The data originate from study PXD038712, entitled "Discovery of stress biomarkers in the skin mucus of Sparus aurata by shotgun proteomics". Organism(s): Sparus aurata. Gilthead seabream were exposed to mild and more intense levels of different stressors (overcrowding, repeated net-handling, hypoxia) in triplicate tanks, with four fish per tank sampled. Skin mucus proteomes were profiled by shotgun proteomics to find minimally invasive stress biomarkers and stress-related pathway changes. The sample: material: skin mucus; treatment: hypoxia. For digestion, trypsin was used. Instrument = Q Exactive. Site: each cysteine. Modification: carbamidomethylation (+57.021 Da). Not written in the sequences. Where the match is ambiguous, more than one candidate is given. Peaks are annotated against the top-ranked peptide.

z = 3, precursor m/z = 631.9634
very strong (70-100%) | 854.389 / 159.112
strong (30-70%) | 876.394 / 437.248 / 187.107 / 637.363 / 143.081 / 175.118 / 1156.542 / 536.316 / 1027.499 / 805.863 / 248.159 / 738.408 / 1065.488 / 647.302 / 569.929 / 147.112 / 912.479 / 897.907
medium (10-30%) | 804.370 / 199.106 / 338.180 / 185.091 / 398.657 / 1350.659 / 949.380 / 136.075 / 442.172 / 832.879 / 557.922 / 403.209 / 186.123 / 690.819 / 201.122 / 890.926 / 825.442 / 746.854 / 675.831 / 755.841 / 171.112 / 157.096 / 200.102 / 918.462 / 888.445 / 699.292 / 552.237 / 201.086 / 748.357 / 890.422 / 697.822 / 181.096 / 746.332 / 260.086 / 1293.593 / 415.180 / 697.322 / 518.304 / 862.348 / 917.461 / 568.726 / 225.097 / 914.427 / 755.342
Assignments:
- 136.075: immonium Y
- 157.096: internal SP-CO
- 159.112: a2
- 171.112: internal PT-CO
- 175.118: y1
- 181.096: internal PT-H2O
- 185.091: internal SP
- 187.107: b2
- 199.106: internal PT
- 201.122: internal TV
- 225.097: internal SH
- 338.180: y2
- 415.180: internal SPTE
- 437.248: y3
- 518.304: y4-H2O
- 536.316: y4
- 552.237: internal PTESH
- 569.929: y15+++
- 637.363: y5
- 647.302: y11++
- 690.819: y12++
- 738.408: y6
- 746.332: y13-H2O++
- 755.342: y13++
- 755.841: y13++ isotope
- 805.863: y14++
- 825.442: y7
- 854.389: y15++
- 897.907: y16++
- 912.479: y8
- 1027.499: y9
- 1156.542: y10
- 1293.593: y11
Match: VSPTESHEDSSTTVVYR (99%)
Modified residues: none; Chemical formula: C79H124N22O32; Error: -3.6 ppm; Cleavages seen: 16 of 16; Measured neutral mass: 1892.868 Da; Residues whose order the peaks leave open: none